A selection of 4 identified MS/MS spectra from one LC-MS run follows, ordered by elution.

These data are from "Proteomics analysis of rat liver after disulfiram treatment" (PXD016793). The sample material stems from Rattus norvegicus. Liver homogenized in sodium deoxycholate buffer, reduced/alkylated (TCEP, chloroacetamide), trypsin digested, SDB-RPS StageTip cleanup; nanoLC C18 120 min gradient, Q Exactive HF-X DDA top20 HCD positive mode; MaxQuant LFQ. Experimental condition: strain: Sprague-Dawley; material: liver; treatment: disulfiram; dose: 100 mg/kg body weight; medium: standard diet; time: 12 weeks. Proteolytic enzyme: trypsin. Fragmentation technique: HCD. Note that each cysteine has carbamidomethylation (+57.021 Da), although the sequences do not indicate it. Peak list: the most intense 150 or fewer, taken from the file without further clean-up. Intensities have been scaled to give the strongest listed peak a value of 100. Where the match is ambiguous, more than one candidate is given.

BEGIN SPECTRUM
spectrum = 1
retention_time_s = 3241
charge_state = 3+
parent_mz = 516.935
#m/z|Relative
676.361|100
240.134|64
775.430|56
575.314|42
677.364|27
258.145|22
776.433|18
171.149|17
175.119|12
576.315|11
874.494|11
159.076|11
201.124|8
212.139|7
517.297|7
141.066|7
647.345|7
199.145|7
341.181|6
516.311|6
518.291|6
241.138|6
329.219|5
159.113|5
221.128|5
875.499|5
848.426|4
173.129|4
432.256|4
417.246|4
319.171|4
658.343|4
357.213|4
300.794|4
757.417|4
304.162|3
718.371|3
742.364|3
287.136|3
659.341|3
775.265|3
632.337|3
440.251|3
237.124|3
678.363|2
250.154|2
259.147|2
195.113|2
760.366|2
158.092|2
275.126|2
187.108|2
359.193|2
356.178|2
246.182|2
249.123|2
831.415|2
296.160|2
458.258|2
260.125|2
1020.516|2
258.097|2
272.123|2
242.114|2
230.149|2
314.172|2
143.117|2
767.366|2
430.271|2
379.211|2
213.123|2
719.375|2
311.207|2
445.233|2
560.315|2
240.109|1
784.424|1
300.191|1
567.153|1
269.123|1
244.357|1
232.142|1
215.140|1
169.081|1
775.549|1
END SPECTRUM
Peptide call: HHVALDSAASQLSGR [0.90]
Fragment assignments: 158.092: y1-NH3, 175.119: y1, 232.142: y2, 275.126: b2, 319.171: y3, 356.178: b3-H2O, 432.256: y4, 445.233: b4, 560.315: y5, 647.345: y6, 718.371: y7, 719.375: y7 iso1, 742.364: b7-H2O, 760.366: b7, 831.415: b8
Probably mixed in: GTVVTGTLER, charge 2, m/z 516.79; its peaks: 159.076: b2, 258.145: b3, 304.162: y2, 357.213: b4, 417.246: y3, 458.258: b5, 518.291: y4, 575.314: y5, 676.361: y6, 775.430: y7, 874.494: y8

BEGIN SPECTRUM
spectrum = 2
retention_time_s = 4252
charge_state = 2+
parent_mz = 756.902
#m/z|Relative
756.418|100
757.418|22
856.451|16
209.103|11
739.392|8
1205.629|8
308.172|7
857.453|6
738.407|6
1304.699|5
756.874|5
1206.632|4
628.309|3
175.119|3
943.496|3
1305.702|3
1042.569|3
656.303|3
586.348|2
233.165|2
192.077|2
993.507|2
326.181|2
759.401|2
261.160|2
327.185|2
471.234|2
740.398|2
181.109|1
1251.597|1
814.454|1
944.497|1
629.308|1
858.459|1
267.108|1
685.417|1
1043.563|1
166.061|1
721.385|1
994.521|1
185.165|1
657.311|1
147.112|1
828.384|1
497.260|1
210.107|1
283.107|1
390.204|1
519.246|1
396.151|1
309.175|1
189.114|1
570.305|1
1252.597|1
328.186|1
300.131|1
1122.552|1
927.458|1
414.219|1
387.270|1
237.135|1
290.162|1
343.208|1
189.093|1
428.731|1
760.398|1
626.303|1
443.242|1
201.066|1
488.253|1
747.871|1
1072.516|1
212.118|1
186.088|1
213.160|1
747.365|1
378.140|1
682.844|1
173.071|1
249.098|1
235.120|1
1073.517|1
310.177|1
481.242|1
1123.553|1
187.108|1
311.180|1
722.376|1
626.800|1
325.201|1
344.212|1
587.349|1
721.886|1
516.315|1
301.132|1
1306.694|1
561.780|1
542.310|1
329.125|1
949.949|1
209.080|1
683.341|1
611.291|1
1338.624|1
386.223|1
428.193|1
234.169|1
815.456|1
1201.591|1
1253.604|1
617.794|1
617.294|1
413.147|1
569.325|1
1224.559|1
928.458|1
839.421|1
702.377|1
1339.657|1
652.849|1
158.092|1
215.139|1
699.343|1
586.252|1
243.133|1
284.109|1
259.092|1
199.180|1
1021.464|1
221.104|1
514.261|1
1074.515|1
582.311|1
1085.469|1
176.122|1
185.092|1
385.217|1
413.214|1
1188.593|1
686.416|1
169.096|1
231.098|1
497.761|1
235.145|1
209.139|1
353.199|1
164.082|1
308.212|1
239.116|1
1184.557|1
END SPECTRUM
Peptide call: AHVYVEEVPWKR [0.99]
Fragment assignments: 158.092: y1-NH3, 175.119: y1, 176.122: y1 iso1, 181.109: a2, 209.103: b2, 210.107: b2 iso1, 290.162: b3-H2O, 308.172: b3, 309.175: b3 iso1, 443.242: a4, 471.234: b4, 542.310: a5, 569.325: y4-NH3, 570.305: b5, 586.348: y4, 587.349: y4 iso1, 652.849: y10²⁺, 685.417: y5, 686.416: y5 iso1, 699.343: b6, 721.385: y11²⁺, 721.886: y11²⁺ iso1, 814.454: y6, 815.456: y6 iso1, 828.384: b7, 927.458: b8, 928.458: b8 iso1, 943.496: y7, 944.497: y7 iso1, 1042.569: y8, 1043.563: y8 iso1, 1188.593: y9-NH3, 1205.629: y9, 1206.632: y9 iso1, 1304.699: y10, 1305.702: y10 iso1, 1306.694: y10 iso2
Probably mixed in: FLEEHPGGEEVLR, charge 2, m/z 756.38; its peaks: 261.160: b2, 387.270: y3, 390.204: b3, 516.315: y4, 519.246: b4, 656.303: b5, 702.377: y6, 759.401: y7, 856.451: y8, 993.507: y9, 1122.552: y10, 1224.559: b11, 1251.597: y11

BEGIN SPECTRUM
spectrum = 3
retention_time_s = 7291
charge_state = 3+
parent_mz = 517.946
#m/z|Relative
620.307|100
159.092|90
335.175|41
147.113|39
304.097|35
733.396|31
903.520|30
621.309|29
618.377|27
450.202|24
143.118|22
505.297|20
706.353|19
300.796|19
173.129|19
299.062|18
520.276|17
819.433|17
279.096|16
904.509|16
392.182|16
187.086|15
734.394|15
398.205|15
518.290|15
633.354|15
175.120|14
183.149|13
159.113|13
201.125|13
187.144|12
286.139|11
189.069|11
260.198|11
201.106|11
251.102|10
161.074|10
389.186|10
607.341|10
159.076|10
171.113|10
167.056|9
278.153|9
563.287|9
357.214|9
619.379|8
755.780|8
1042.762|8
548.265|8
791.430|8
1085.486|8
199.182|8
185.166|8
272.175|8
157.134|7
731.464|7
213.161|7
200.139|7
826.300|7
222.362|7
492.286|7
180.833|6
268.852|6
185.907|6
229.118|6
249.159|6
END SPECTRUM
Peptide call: IKDYLWLGLDGMK [0.99]
Fragment assignments: 147.113: y1, 159.092: imm. W, 278.153: y2, 286.139: internal GLD, 304.097: internal DGM, 335.175: y3, 357.214: b3, 392.182: internal DYL, 450.202: y4, 520.276: b4, 563.287: y5, 620.307: y6, 621.309: y6 iso1, 633.354: b5, 733.396: y7, 734.394: y7 iso1, 819.433: b6

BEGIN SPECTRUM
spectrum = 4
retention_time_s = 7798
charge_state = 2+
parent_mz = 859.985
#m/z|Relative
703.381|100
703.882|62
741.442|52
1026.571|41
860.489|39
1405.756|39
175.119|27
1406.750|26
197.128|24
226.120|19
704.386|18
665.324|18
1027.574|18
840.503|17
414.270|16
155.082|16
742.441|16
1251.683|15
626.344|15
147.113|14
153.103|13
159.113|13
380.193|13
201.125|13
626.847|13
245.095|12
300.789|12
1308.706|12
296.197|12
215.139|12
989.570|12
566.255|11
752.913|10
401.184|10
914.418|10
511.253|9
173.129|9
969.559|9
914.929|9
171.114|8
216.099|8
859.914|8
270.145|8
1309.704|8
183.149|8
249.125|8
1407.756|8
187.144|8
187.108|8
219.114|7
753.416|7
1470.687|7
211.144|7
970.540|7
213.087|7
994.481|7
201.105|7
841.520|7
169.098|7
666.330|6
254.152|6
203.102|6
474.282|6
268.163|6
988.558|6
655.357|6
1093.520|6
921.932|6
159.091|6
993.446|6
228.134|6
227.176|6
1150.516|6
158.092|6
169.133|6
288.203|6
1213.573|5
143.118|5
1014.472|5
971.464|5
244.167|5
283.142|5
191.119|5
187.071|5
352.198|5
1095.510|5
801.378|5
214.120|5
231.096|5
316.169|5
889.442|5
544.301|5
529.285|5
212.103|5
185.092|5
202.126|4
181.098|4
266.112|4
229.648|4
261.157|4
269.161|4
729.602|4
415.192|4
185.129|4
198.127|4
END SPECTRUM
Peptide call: ITVPGPQGEVPAVWLR [0.99]
Fragment assignments: 143.118: internal AV-CO, 155.082: internal PG, 158.092: y1-NH3, 159.091: imm. W, 169.098: internal PA, 171.114: internal AV, 173.129: internal TV-CO, 175.119: y1, 187.071: internal GE, 187.144: a2, 197.128: b2-H2O, 201.125: internal TV, 202.126: internal TV iso1, 215.139: b2, 226.120: internal PQ, 254.152: internal VPG, 268.163: internal VPA, 283.142: internal GPQ, 288.203: y2, 296.197: b3-H2O, 380.193: internal PGPQ, 474.282: y3, 511.253: internal PQGEV, 566.255: internal PGPQGE, 626.344: y11²⁺, 626.847: y11²⁺ iso1, 703.381: y13²⁺, 703.882: y13²⁺ iso1, 704.386: y13²⁺ iso2, 741.442: y6, 742.441: y6 iso1, 752.913: y14²⁺, 753.416: y14²⁺ iso1, 840.503: y7, 969.559: y8, 1026.571: y9, 1027.574: y9 iso1, 1251.683: y11, 1308.706: y12, 1309.704: y12 iso1, 1405.756: y13, 1406.750: y13 iso1, 1407.756: y13 iso2